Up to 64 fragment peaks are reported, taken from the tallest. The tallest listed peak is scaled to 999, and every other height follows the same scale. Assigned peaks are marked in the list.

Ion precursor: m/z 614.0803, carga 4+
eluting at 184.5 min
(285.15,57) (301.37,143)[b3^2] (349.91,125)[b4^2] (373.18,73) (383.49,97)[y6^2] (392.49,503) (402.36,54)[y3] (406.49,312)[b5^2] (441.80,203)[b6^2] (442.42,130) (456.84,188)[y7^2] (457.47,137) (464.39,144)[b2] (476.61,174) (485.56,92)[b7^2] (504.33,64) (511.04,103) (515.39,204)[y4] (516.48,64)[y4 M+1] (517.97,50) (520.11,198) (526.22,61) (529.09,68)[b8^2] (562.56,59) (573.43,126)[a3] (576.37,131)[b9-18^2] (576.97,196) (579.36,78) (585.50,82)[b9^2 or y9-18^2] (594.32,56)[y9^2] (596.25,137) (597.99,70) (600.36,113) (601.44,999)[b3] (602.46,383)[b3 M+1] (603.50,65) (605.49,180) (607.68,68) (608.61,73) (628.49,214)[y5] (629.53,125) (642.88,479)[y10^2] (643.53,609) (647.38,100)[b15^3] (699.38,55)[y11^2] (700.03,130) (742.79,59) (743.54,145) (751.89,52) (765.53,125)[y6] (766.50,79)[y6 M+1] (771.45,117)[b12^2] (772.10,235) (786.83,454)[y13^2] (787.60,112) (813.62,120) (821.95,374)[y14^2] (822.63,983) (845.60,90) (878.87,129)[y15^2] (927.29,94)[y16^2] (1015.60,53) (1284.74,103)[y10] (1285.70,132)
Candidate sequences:
* [TMT6plex]-SFHPLASSLPC[Carbamidomethyl]DFHLLNLR [almost certain]
Calculated monoisotopic mass: 2452.2888 Da | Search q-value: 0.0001 | Order not fixed by the main ion series: S1-F2, C11-D12, N17-R19

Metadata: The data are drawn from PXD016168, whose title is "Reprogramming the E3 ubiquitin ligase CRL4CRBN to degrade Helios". The sample derives from Homo sapiens. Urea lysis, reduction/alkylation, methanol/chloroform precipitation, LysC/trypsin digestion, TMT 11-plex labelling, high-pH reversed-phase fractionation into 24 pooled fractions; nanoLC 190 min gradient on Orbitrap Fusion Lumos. Enzyme: trypsin. Acquisition: CID on Orbitrap Fusion Lumos. Expect fragment mass errors of up to 0.5 m/z.